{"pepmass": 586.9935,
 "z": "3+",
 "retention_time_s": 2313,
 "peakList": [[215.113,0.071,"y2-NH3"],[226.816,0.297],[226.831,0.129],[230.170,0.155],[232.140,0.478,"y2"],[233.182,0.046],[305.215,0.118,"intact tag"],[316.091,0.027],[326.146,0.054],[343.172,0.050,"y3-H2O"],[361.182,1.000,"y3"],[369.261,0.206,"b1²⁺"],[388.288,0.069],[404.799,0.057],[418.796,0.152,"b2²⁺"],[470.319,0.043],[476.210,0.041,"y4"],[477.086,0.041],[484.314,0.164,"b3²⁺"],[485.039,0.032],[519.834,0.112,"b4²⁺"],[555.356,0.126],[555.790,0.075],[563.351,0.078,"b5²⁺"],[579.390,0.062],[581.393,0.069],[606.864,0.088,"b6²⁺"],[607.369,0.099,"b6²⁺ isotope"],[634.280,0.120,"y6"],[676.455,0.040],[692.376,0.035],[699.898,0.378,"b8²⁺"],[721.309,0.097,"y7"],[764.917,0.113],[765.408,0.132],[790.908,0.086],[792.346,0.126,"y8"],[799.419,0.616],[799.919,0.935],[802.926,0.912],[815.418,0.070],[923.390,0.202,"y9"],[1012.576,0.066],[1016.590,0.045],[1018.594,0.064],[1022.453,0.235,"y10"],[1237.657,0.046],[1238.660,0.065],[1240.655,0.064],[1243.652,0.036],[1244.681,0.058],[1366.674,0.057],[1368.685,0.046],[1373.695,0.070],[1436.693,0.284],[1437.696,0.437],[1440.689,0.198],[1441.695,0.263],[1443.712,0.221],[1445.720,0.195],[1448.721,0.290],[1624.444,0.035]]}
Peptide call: [+304.2071]-K[+304.2071]VMASSADEGR - 0.99
Modifications: a TMTpro tag on the N-terminus and a TMTpro tag on K1
Calculated monoisotopic mass: 1757.9591 Da
Mass error: -0.3 ppm
Matched intensity: 36%
Bonds covered: 9 of 10
Protein: Adventurous gliding motility protein U (agmU, Q6MMZ1)
Residues: 578-588
Stretches of unproven order: G10-R11

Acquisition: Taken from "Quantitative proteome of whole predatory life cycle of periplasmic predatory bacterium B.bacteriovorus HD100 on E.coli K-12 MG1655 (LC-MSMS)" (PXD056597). Origin (species): Bdellovibrio bacteriovorus HD100. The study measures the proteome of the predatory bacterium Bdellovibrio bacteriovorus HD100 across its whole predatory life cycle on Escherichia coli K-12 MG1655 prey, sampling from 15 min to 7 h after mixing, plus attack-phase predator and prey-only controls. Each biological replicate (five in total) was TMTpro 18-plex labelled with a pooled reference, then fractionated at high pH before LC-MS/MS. Sample conditions: strain: HD100 and K-12 MG1655; material: cell pellet; genotype: wild type; medium: Ca/HEPES buffer. Digestion was done with trypsin. Note that the instrument was Orbitrap Fusion Lumos.